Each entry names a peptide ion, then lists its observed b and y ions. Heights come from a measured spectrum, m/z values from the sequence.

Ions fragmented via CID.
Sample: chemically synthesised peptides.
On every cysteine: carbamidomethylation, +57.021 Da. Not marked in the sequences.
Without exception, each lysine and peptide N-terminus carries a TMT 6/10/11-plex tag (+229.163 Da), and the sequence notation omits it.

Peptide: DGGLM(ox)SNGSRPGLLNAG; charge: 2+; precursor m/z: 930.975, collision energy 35
345.197/999 "b1"
572.324/500 "b4"
641.362/500 "y7"
857.941/500 "b15^2"
893.459/500 "b16^2"
1516.754/500 "y16"

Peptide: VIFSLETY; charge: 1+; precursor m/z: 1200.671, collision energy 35
442.323/170 "b2"
589.391/220 "b3"
676.423/320 "b4"
759.356/10 "y6"
789.507/300 "b5"
872.440/10 "y7"
918.550/999 "b6"
1019.597/639 "b7"

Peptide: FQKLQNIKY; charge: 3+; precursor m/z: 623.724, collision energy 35
377.239/186 "b1"
431.781/356 "b3^2"
488.323/508 "b4^2"
505.297/136 "b2"
539.339/525 "y2"
552.352/999 "b5^2"
609.374/830 "b6^2"
652.423/305 "y3"
665.916/474 "b7^2"
682.937/305 "y7^2"
746.966/542 "y8^2"
766.466/931 "y4"
862.555/34 "b3"
894.525/220 "y5"
975.639/68 "b4"
1007.609/152 "y6"
1103.698/51 "b5"
1217.741/34 "b6"
1330.825/34 "b7"